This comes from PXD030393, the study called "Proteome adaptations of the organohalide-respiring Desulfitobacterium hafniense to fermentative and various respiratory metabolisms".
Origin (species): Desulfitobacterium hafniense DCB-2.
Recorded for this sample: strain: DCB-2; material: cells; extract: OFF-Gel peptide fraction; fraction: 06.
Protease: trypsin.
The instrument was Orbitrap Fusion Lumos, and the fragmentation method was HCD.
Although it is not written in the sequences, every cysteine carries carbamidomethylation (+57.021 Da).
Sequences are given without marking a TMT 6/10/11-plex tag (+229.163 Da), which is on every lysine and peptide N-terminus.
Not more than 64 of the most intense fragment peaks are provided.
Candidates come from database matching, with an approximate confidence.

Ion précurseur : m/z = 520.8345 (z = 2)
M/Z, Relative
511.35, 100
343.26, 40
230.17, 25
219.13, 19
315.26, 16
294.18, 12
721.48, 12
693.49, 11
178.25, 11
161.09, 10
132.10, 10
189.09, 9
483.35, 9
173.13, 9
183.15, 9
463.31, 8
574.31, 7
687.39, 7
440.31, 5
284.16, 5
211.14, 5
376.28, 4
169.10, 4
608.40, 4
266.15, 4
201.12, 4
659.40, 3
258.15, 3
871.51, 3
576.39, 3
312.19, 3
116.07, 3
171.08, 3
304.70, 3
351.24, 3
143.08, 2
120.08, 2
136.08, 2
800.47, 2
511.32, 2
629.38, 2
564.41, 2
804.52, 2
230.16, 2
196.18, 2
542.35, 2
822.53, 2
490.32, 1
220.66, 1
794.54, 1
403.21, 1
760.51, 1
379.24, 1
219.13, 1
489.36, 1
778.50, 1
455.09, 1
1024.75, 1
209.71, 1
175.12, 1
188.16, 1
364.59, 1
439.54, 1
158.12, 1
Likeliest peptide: IPAPITSL - 99%
Formula: C46[13C]4H86N9[15N]O13; Theoretical neutral mass: 1039.6480 Da; Error: +6.2 ppm; Matched intensity: 74%; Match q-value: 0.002; Source protein: UPF0210 protein Dhaf_1127 (Dhaf_1127, B8FZW3); Location: 446-453; Species: Desulfitobacterium hafniense; Measured neutral mass: 1039.654 Da; Specificity: one end was not made by the enzyme; Stretches of unproven order: none
Ions assigned: {"y1 +L": 132.10, "y2 +S": 219.13, "b1 +I": 343.26, "b2 +P": 440.31, "b3 +A": 511.35, "b4 +P": 608.40, "b5 +I": 721.48, "b6 +T": 822.53, "y2-H2O": 201.12, "b6-H2O": 804.52, "a1": 315.26, "a3": 483.35, "a5": 693.49, "a6": 794.54, "int(TS-CO)": 161.09, "int(PA)": 169.10, "int(TS-H2O)": 171.08, "int(PI-CO)": 183.15, "int(TS)": 189.09, "int(PI)": 211.14, "int(PAP)": 266.15, "int(PIT-H2O)": 294.18, "int(PIT)": 312.19, "int(PAPI)": 379.24, "intact tag": 230.17}